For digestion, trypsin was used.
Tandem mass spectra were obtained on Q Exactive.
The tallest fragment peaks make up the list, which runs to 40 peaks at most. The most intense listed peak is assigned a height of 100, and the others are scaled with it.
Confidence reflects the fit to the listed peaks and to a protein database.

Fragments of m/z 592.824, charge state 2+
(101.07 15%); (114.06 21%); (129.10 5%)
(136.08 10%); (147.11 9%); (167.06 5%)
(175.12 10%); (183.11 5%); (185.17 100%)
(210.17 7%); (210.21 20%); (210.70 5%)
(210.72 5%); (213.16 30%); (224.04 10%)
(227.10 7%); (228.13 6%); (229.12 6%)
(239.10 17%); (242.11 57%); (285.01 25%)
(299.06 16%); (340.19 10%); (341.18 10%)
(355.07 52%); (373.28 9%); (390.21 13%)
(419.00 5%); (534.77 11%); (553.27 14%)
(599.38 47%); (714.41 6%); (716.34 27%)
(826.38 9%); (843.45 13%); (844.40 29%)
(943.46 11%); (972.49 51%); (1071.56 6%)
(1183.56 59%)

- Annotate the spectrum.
  147.11 y1 +K; 373.28 y3 +LL; 599.38 y5 +PE; 714.41 y6 +D; 843.45 y7 +E; 972.49 y8 +E; 1071.56 y9 +V; 213.16 b2 +LV; 129.10 y1-H2O; 185.17 a2; 340.19 int PEL

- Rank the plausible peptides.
  1) LVEEDPELLK | secure

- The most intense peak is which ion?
  Peak at m/z 185.17, assigned a2: the first 2 residues (LV), charge 1+, minus CO.

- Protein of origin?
  N5-carboxyaminoimidazole ribonucleotide synthase (purK, P12045), residues 323 to 332.